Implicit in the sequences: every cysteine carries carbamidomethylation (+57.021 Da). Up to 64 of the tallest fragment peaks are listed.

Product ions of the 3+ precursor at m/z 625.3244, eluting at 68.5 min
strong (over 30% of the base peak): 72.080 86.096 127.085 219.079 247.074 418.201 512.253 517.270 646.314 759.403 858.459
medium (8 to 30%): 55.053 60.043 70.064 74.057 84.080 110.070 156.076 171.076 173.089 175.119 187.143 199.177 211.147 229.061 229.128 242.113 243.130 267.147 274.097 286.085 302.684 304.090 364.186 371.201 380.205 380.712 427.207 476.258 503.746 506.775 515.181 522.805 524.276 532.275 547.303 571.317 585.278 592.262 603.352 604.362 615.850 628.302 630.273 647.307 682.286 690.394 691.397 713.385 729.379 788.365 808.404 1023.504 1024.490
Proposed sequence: DMGQTIAAGK[Carbamyl]VLEVNER (90%)
Calculated monoisotopic mass: 1872.9364 Da; Precursor mass error: +8.0 ppm; Bonds covered: 9 of 16; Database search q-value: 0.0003; Observed mass: 1872.951 Da; Residues whose order the peaks leave open: D1-M2, Q4-A8, G9-K10, N15-E16
Interpreted peaks: 175.119 is y1, 418.201 is y3, 517.270 is y4, 646.314 is y5, 759.403 is y6, 380.205 is y6++, 858.459 is y7, 247.074 is b2, 304.090 is b3, 788.365 is b8, 628.302 is y5-H2O, 371.201 is y6-H2O++, 506.775 is y8-NH3++, 713.385 is y13-NH3++, 229.061 is b2-H2O, 286.085 is b3-H2O, 219.079 is a2, 229.128 is internal-GK[Carbamyl], 72.080 is immonium V, 86.096 is immonium L/I

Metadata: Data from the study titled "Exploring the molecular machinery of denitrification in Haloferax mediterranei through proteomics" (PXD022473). Species: Haloferax mediterranei ATCC 33500. Sample details: strain: R-4 (ATCC 33500); material: membrane fraction (detergent micelles); genotype: wild type; treatment: anaerobic with 50 mM nitrate (denitrifying); time: 6 days anaerobic incubation; medium: 20% salt water with 0.5% yeast extract; extract: Triton X-100 solubilised membrane proteins; method: reversed-phase peptide LC, positive ESI QTOF, Auto MS/MS. enzyme=trypsin. The peptide ions were fragmented by CID.